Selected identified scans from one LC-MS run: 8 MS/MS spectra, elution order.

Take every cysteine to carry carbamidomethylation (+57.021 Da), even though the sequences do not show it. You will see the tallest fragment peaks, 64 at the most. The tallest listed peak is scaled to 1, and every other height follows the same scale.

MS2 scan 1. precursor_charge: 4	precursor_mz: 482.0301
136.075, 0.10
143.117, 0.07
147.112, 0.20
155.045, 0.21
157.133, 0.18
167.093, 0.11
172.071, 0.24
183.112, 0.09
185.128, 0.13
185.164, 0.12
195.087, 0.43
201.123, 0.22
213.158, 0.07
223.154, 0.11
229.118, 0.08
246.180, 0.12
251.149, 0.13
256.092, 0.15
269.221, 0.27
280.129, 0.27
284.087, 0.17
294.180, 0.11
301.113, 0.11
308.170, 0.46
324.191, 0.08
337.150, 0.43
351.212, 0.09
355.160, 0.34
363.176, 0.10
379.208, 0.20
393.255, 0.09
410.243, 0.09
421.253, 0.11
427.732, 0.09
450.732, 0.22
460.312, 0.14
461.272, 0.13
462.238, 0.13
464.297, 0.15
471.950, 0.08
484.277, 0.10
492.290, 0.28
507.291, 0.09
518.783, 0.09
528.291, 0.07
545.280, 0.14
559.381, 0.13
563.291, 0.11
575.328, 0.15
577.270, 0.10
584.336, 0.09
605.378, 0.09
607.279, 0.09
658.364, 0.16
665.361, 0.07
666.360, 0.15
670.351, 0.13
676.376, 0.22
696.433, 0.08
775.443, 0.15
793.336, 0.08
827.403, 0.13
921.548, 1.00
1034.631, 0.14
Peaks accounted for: 147.112 -> y1 +K; 246.180 -> y2 +V; 460.312 -> y4 +TI; 559.381 -> y5 +V; 696.433 -> y6 +H; 921.548 -> y9 +PGA; 1034.631 -> y10 +L; 410.243 -> y12^3 +GH; 172.071 -> b2 +GN; 301.113 -> b3 +E; 155.045 -> b2-NH3; 284.087 -> b3-NH3; 308.170 -> int(IGH); 363.176 -> int(PGAH); 379.208 -> int(AIGH); 421.253 -> int(IGHL); 563.291 -> int(PGAHVT)
Call: GNEVIAIGHLPGAHVTIVK - high, 99%
PTMs: none
Molecular formula: C87H145N25O24
Cleavages seen: 10 of 18
Observed mass: 1924.091 Da

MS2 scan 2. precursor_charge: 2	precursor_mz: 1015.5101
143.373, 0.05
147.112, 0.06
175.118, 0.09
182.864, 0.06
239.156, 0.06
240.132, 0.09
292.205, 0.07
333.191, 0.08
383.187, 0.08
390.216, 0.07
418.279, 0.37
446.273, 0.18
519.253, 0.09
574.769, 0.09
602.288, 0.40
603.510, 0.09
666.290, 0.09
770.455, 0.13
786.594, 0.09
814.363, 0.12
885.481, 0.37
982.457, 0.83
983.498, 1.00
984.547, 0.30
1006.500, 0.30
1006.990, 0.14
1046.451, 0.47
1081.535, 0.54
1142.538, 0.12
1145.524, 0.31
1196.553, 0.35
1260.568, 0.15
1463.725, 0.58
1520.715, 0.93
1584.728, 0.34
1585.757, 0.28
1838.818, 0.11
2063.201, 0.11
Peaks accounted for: 175.118 -> y1 +R; 519.253 -> y5; 666.290 -> y6 +M[+15.9949]; 1046.451 -> y10; 1145.524 -> y11 +V; 1260.568 -> y12 +D; 1584.728 -> y16; 333.191 -> b3 +KGF; 446.273 -> b4 +I; 770.455 -> b8; 885.481 -> b9 +D; 984.547 -> b10 +V; 602.288 -> y6-CH4SO; 814.363 -> y8-CH4SO; 982.457 -> y10-CH4SO; 1196.553 -> y12-CH4SO; 418.279 -> a4; 983.498 -> precursor-CH4SO^2; 1006.500 -> precursor-H2O^2; 1006.990 -> precursor-NH3^2
Call: KGFIGPGIDVPAPDM[+15.9949]GTGER - fairly high, 90%
PTMs: oxidation on M15
Molecular formula: C88H140N24O29S
Cleavages seen: 8 of 19
Observed mass: 2029.006 Da

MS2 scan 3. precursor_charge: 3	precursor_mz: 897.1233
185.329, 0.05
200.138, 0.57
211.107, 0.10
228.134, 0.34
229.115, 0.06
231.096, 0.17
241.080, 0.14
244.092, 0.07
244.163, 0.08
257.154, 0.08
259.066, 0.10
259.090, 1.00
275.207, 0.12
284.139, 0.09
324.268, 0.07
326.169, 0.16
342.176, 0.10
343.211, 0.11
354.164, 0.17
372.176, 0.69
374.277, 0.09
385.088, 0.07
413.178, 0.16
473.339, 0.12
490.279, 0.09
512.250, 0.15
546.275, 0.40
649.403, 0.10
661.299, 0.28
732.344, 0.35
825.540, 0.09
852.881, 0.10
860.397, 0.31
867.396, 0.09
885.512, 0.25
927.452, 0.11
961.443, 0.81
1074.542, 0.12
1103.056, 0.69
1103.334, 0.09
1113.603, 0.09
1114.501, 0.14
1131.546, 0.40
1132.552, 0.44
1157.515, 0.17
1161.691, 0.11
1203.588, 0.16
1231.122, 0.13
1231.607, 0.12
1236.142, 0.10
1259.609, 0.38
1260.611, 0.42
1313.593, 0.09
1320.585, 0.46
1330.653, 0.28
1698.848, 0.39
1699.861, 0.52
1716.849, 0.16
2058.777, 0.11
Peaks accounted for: 275.207 -> y2 +KK; 374.277 -> y3 +V; 473.339 -> y4 +V; 885.512 -> y7 +PWE; 1103.056 -> y19^2; 259.090 -> b2 +EE; 372.176 -> b3 +I; 241.080 -> b2-H2O; 354.164 -> b3-H2O; 231.096 -> a2; 413.178 -> int(PWE); 490.279 -> int(PIAAH); 512.250 -> int(PWEV)
Call: EEIIPIAAHHDQTGEYPWEVVKK - fairly high, 90%
PTMs: none
Molecular formula: C123H185N31O37
Cleavages seen: 7 of 22
Observed mass: 2688.348 Da

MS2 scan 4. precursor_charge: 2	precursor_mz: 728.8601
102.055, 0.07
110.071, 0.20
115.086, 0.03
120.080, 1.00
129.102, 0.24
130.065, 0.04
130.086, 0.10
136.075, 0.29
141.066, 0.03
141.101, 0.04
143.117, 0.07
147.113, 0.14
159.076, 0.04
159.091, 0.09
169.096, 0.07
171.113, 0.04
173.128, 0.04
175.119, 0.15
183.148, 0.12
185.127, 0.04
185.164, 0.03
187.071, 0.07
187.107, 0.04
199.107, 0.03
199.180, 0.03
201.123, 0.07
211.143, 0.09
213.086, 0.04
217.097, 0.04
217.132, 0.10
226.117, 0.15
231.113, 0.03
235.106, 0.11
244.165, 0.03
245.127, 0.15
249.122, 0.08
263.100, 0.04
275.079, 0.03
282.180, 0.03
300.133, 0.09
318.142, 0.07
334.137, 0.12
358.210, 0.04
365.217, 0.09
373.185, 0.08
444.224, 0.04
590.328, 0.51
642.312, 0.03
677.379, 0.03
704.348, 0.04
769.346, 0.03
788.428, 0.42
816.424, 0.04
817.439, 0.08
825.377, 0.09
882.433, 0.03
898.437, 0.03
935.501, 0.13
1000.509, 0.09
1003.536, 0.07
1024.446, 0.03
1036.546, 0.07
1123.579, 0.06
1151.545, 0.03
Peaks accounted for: 147.113 -> y1 +K; 365.217 -> y3 +FA; 590.328 -> y5 +PQ; 788.428 -> y7 +PT; 935.501 -> y8 +F; 1036.546 -> y9 +T; 1123.579 -> y10 +S; 187.071 -> b2 +AD; 334.137 -> b3 +F; 129.102 -> y1-H2O; 130.086 -> y1-NH3; 201.123 -> y2-NH3; 159.076 -> a2; 171.113 -> int(PT-CO); 199.107 -> int(PT); 217.097 -> int(FS-H2O); 217.132 -> int(FP-CO); 226.117 -> int(PQ); 231.113 -> int(TF-H2O); 235.106 -> int(FS); 245.127 -> int(FP); 249.122 -> int(TF); 263.100 -> int(DF); 373.185 -> int(PQF); 444.224 -> int(PQFA); 120.080 -> imm F
Call: ADFSTFPTPQFAK - high, 99%
PTMs: none
Molecular formula: C69H97N15O20
Cleavages seen: 8 of 12
Observed mass: 1455.706 Da

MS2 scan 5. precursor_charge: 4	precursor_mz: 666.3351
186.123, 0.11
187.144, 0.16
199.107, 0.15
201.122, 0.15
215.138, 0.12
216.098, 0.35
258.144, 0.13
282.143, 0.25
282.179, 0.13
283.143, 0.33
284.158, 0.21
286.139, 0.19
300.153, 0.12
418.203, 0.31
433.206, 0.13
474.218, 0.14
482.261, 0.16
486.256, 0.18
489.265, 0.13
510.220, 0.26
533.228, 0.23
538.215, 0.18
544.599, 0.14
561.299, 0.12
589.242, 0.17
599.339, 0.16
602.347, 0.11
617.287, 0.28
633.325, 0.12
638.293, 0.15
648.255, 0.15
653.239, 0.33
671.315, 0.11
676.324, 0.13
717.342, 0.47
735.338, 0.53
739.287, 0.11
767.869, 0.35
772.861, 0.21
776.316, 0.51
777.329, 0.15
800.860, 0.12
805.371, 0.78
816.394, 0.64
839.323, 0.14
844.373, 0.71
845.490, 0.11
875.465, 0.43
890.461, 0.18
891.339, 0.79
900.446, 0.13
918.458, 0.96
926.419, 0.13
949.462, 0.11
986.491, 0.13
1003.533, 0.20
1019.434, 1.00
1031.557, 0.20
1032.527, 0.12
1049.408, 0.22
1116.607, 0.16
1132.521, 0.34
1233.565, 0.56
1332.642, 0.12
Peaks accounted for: 418.203 -> y3 +NER; 533.228 -> y4 +D; 648.255 -> y5 +D; 776.316 -> y6 +Q; 891.339 -> y7 +D; 1019.434 -> y8 +K; 510.220 -> y8^2; 1132.521 -> y9 +I; 1233.565 -> y10 +T; 617.287 -> y10^2; 1332.642 -> y11 +V; 717.342 -> y12^2 +T; 767.869 -> y13^2 +T; 816.394 -> y14^2 +P; 544.599 -> y14^3; 286.139 -> b3 +DGL; 433.206 -> b4 +F; 561.299 -> b5 +K; 676.324 -> b6 +D; 805.371 -> b7 +E; 918.458 -> b8 +I; 900.446 -> b8-H2O; 258.144 -> a3; 890.461 -> a8; 187.144 -> int(TI-CO); 199.107 -> int(PT); 201.122 -> int(TV); 215.138 -> int(TI); 282.143 -> int(PTT-H2O); 300.153 -> int(PTT); 486.256 -> int(KDEI)
Call: DGLFKDEIIPTTVTIKDQDDNER - high, 99%
PTMs: none
Molecular formula: C114H184N30O43
Cleavages seen: 18 of 22
Observed mass: 2661.311 Da

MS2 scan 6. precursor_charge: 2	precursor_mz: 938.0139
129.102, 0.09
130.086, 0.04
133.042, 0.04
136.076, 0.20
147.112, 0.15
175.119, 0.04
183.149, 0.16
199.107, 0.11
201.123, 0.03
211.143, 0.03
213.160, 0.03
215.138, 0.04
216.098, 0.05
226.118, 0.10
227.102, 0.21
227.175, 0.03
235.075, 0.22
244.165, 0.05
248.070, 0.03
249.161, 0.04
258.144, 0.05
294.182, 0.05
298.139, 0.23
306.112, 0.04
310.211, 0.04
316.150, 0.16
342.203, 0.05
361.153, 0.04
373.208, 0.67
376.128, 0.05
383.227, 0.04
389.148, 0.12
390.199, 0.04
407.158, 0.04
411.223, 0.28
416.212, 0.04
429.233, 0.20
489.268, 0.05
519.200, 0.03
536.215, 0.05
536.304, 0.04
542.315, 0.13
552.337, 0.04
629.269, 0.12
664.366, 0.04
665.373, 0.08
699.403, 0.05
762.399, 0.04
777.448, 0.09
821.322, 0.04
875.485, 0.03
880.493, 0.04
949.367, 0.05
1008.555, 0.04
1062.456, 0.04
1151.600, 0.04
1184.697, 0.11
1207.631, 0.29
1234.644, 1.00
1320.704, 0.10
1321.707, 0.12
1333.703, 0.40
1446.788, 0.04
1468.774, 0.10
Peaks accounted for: 175.119 -> y1 +R; 880.493 -> y8; 1008.555 -> y9 +Q; 1234.644 -> y11 +PE; 1333.703 -> y12 +V; 1446.788 -> y13 +I; 316.150 -> b3 +DVT; 429.233 -> b4 +L; 542.315 -> b5 +I; 298.139 -> b3-H2O; 411.223 -> b4-H2O; 258.144 -> int(TVG); 310.211 -> int(IVP)
Call: DVTLIVPEQTTVGSFIR - fairly high, 90%
PTMs: none
Molecular formula: C84H139N21O27
Cleavages seen: 7 of 16
Observed mass: 1874.013 Da
Probably mixed in: M[+15.9949]SATFIGNSTAIQELFK, charge 2, m/z 937.48; its peaks: 147.112 -> y1; 235.075 -> b2; 294.182 -> y2; 306.112 -> b3; 407.158 -> b4; 536.304 -> y4; 664.366 -> y5; 777.448 -> y6; 1207.631 -> y11; 1320.704 -> y12

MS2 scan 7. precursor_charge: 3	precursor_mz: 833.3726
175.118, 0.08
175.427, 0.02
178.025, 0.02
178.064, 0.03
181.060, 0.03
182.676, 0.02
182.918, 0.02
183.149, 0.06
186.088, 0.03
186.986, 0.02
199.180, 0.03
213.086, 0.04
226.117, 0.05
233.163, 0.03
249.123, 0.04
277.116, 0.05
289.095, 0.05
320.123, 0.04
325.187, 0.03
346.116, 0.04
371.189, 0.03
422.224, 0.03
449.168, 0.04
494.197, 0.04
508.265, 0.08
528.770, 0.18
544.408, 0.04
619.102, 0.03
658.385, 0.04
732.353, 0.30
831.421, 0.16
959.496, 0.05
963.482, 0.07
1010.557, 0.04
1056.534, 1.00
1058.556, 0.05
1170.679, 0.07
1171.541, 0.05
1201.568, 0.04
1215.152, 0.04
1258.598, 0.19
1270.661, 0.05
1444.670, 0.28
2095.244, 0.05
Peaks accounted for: 175.118 -> y1 +R; 508.265 -> y3 +WF; 732.353 -> y5 +SH; 831.421 -> y6 +V; 1056.534 -> y8 +PQ; 528.770 -> y8^2; 1258.598 -> y10 +SD; 1444.670 -> y11 +W; 320.123 -> b3 +GDF; 449.168 -> b4 +E; 186.088 -> int(QG); 213.086 -> int(DP); 226.117 -> int(PQ); 249.123 -> int(FE-CO); 277.116 -> int(FE); 289.095 -> int(CQ); 325.187 -> int(PQV); 346.116 -> int(CQG)
Call: GDFECQGFIWSDPQVSHWFR - high, 99%
PTMs: only the fixed ones
Molecular formula: C115H152N30O32S
Cleavages seen: 9 of 19
Observed mass: 2497.096 Da

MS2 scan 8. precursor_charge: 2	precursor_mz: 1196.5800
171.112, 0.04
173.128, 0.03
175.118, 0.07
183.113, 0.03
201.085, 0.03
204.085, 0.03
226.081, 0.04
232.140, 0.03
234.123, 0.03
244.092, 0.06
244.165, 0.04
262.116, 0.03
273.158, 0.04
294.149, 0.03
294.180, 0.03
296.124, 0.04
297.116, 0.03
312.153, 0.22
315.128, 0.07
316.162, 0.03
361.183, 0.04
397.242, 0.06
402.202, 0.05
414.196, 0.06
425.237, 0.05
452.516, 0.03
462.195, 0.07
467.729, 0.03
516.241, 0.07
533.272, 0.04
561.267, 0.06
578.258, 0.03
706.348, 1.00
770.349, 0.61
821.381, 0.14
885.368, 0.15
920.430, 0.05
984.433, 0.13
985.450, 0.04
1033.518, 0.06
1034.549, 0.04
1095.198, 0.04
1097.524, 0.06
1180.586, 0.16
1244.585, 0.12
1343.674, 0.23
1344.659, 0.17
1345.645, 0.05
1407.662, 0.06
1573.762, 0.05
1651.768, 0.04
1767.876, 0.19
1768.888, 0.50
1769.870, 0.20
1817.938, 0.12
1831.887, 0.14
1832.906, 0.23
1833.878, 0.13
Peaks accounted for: 175.118 -> y1 +R; 770.349 -> y6; 885.368 -> y7 +D; 984.433 -> y8 +V; 1097.524 -> y9 +L; 1244.585 -> y10 +F; 1407.662 -> y11 +Y; 1831.887 -> y15; 171.112 -> b2 +VA; 414.196 -> b4 +EN; 561.267 -> b5 +F; 706.348 -> y6-CH4SO; 1180.586 -> y10-CH4SO; 1767.876 -> y15-CH4SO; 533.272 -> a5; 297.116 -> int(AEN-H2O); 312.153 -> int(PVD); 315.128 -> int(AEN); 425.237 -> int(PVDI); 462.195 -> int(AENF)
Call: VAENFPVDIYFLVDPSYTM[+15.9949]R - high, 99%
PTMs: oxidation on M19
Molecular formula: C111H162N24O33S
Cleavages seen: 10 of 19
Observed mass: 2391.145 Da

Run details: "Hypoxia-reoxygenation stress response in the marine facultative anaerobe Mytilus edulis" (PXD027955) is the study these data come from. Organism: Mytilus edulis. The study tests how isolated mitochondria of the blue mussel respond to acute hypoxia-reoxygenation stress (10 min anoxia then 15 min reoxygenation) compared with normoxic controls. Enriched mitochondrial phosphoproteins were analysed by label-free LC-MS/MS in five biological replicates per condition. The sample: material: digestive gland mitochondria; extract: phosphoprotein enrichment; treatment: hypoxia-reoxygenation (10 min anoxia, 15 min reoxygenation). Enzyme used for proteolysis: trypsin. Run on Q Exactive.